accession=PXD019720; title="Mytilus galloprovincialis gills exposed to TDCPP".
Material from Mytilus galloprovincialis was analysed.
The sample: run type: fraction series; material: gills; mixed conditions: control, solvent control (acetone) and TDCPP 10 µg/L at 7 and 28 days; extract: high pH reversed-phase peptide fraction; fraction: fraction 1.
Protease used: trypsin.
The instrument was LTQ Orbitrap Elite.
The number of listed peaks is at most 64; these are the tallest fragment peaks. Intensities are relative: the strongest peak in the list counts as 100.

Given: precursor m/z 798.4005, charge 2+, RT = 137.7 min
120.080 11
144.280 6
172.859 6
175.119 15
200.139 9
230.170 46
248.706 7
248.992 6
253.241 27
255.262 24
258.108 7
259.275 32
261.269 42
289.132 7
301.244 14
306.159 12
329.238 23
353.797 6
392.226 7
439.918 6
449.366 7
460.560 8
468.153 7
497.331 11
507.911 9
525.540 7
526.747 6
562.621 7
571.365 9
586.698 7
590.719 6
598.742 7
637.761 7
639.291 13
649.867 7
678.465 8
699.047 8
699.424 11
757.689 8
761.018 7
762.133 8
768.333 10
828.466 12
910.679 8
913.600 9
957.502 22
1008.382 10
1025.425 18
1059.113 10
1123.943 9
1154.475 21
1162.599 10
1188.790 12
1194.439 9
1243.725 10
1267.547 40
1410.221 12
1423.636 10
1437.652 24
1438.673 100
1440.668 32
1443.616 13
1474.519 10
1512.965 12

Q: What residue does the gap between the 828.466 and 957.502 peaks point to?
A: Here the gap is 129.036, a match for glutamate (E) with its residue mass of 129.043.

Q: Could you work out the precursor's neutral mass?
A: 1594.786 Da [(m/z − 1.00728) × 2].

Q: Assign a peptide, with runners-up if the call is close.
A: {"(+229.16)-VLEAGEEFGEMR": "firm"}

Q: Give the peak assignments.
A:
* 120.08 = imm(F)
* 175.12 = y1
* 230.17 = whole tag
* 258.11 = internal-EAG
* 289.13 = y2-NH3
* 301.24 = a1
* 306.16 = y2
* 329.24 = b1
* 571.37 = b3
* 639.29 = y5
* 699.42 = b5
* 768.33 = y6
* 828.47 = b6
* 957.50 = b7
* 1025.43 = y9
* 1154.48 = y10

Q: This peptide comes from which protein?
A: DUF4200 domain-containing protein (MGAL_10B065704, A0A8B6HP77), residues 150 to 161; number of other genes with the same peptide: 1.